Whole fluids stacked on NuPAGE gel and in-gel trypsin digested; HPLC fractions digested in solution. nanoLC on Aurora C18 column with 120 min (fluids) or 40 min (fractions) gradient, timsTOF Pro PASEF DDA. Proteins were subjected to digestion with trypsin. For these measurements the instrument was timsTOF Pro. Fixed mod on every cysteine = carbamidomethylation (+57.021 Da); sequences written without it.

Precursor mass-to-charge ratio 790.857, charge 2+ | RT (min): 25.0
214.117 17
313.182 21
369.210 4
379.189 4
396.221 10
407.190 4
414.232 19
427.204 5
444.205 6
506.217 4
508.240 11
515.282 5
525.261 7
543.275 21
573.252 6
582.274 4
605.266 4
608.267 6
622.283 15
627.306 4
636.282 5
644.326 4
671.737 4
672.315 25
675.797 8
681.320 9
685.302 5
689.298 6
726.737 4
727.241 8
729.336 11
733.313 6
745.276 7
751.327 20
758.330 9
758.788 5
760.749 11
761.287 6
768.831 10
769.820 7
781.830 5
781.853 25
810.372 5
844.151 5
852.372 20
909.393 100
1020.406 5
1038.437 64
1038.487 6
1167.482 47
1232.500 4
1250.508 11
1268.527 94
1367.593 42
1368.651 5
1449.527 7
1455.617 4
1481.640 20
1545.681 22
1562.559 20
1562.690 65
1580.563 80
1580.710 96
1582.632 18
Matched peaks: y3 407.190, y4 508.240, y5 622.283, y6 751.327, y7 852.372, y8 909.393, y9 1038.437, y10 1167.482, y11 1268.527, y12 1367.593, y13 1481.640, b2 214.117, b3 313.182, b4 414.232, b5 543.275, b6 672.315, b7 729.336, y6-H2O 733.313, y11-H2O 1250.508, b4-H2O 396.221, b5-H2O 525.261, a5 515.282, a6 644.326, precursor-H2O^2 781.853, precursor 1580.710, int. NVTE 444.205
Interpretation: VNVTEEGTENTMEK
Confidence: almost certain, 99%
PTMs: none
Formula: C63H105N17O28S
Calculated monoisotopic mass: 1579.7036 Da
Backbone bonds with an ion: 11 of 13
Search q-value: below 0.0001
Order not shown by the fragments: M12-K14